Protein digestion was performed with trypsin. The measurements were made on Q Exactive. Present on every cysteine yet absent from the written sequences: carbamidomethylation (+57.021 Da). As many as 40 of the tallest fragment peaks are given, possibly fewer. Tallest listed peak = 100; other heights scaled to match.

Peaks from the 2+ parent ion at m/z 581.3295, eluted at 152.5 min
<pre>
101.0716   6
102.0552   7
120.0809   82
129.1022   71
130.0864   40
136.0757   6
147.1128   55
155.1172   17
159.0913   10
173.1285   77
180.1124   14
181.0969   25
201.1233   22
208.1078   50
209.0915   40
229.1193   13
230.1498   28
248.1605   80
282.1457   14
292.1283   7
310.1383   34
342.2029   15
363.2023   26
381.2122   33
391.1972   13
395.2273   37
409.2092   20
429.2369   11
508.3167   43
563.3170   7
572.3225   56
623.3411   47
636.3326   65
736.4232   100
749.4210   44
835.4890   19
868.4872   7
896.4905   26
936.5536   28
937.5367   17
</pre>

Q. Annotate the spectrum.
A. [(147.1128, "y1"), (248.1605, "y2"), (395.2273, "y3"), (508.3167, "y4"), (623.3411, "y5"), (736.4232, "y6"), (835.4890, "y7"), (936.5536, "y8"), (129.1022, "y1-H2O"), (130.0864, "y1-NH3"), (230.1498, "y2-H2O"), (208.1078, "b2-H2O"), (209.0915, "b2-NH3"), (310.1383, "b3-NH3"), (409.2092, "b4-NH3"), (636.3326, "b6-H2O"), (749.4210, "b7-H2O"), (896.4905, "b8-H2O"), (101.0716, "a1"), (572.3225, "precursor-H2O^2+"), (173.1285, "int(TV-CO)"), (201.1233, "int(TV)"), (229.1193, "int(LD)"), (342.2029, "int(LDL)"), (429.2369, "int(TVLD)"), (120.0809, "imm. F")]

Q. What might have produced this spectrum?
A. QPTVLDLFTK
How sure: 99%

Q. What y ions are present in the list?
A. y1, y2, y3, y4, y5, y6, y7 and y8.